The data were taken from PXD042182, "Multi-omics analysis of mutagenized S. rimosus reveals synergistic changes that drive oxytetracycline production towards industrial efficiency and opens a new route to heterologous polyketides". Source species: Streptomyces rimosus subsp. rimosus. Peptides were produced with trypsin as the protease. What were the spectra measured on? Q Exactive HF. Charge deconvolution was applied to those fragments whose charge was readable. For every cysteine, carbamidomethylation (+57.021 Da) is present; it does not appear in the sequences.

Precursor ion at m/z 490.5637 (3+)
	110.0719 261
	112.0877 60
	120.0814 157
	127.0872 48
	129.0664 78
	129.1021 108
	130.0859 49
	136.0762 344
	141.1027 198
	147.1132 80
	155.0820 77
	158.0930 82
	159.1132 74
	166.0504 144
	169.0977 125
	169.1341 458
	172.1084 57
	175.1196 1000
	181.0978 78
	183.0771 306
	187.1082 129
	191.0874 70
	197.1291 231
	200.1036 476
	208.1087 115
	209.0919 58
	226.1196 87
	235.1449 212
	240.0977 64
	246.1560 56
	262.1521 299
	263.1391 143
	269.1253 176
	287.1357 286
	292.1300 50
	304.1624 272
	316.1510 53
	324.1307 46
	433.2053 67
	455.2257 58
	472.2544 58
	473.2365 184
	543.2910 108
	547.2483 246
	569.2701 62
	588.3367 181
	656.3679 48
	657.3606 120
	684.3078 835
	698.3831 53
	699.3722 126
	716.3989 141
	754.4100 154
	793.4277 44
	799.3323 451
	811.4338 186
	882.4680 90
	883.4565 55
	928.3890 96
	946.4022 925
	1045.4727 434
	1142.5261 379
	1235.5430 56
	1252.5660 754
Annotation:
* 110.0719 = imm H
* 112.0877 = imm R-NH3
* 120.0814 = imm F
* 158.0930 = y1-NH3
* 169.1341 = PV-CO internal
* 172.1084 = a2
* 175.1196 = y1
* 183.0771 = b2-NH3
* 197.1291 = PV internal
* 200.1036 = b2
* 226.1196 = QP internal
* 287.1357 = y2-NH3
* 304.1624 = y2
* 433.2053 = y3
* 472.2544 = QPVF internal
* 547.2483 = y4
* 684.3078 = y5
* 799.3323 = y6
* 928.3890 = y7-H2O
* 946.4022 = y7
* 1045.4727 = y8
* 1142.5261 = y9
* 1252.5660 = y10-H2O
ID: AQQPVFDHNEER
Match confidence: 0.99
Modified residues: none | Calculated mass: 1468.6695 Da | Precursor mass error: -0.2 ppm | Share of listed intensity explained: 64% | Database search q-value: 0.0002 | Protein match: Peptide deformylase (def1, A0ABY3YYM1) | Protein positions: 2-13 | Protein's organism: Streptomyces rimosus | Order taken from the database: A1-Q2